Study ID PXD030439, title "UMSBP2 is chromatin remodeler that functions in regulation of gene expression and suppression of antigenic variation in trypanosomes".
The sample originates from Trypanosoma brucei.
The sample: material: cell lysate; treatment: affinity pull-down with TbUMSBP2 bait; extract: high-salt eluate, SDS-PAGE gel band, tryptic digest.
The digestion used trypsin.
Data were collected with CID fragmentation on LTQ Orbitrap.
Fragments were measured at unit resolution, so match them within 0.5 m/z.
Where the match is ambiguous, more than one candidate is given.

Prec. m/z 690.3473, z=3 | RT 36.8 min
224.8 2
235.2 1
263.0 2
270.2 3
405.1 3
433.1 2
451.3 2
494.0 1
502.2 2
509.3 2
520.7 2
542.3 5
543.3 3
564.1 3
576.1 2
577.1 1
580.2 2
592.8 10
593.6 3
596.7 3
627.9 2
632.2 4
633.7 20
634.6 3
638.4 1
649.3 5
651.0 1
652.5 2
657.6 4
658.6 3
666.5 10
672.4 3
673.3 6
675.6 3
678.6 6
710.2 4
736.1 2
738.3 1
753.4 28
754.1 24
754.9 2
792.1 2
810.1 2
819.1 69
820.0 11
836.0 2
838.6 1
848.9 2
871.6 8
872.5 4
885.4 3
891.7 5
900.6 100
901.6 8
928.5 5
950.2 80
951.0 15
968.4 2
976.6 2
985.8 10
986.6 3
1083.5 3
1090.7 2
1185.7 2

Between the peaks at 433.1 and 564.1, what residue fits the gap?
The residue mass of methionine (M) is 131.0, which matches the gap of 131.0.

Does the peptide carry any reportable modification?
No modification to report.

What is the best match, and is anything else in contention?
VAVYMSSFTPLMHNISGSK, very strong

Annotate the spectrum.
b3 (270.2) | b4 (433.1) | b5 (564.1) | y11++ (592.8) | y17+++ (633.7) | y12++ (666.5) | y14++ (753.4) | y15++ (819.1) | b8 (885.4) | y16++ (900.6) | y17++ (950.2) | y18-H2O++ (976.6) | y18++ (985.8)

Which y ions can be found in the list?
y11, y12, y14, y15, y16, y17 and y18.